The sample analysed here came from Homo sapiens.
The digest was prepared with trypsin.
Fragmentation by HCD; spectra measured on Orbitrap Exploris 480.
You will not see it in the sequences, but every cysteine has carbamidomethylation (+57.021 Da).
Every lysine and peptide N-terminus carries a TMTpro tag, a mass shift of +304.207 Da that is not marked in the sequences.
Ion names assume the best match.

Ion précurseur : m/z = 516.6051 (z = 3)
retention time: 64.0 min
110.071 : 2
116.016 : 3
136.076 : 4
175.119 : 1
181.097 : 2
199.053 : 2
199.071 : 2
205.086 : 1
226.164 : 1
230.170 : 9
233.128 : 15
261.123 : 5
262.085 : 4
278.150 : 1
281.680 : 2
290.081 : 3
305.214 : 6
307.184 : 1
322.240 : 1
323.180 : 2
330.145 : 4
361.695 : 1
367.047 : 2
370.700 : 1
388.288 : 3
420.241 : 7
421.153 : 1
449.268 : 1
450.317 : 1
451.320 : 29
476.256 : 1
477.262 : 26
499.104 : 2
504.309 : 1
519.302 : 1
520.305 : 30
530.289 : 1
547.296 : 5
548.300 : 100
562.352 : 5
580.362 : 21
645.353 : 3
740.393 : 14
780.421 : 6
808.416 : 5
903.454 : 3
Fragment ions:
451.320 y1 +K
226.164 y1(2+)
580.362 y2 +E
740.393 y3 +C
370.700 y3(2+)
903.454 y4 +Y
420.241 b1 +D
477.262 b2 +G
548.300 b3 +A
645.353 b4 +P
808.416 b5 +Y
562.352 y2-18
281.680 y2-18(2+)
361.695 y3-18(2+)
530.289 b3-18
449.268 a2
520.305 a3
780.421 a5
233.128 internal PY-28
261.123 internal PY
262.085 internal CE-28
290.081 internal CE
421.153 internal PYC
136.076 imm(Y)
305.214 whole tag
Candidate peptides:
1. DGAPYCEK | near certain, 99%
Modified residues: only the fixed ones; Molecular formula: C55[13C]14H108N12[15N]4O21S; Calculated mass: 1546.7947 Da; Mass error: -0.8 ppm; Explained intensity: 86%; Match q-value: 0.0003; From protein: Actin-binding LIM protein 1 (ABLIM1, O14639); Position in protein: 268-275; Neutral mass: 1546.793 Da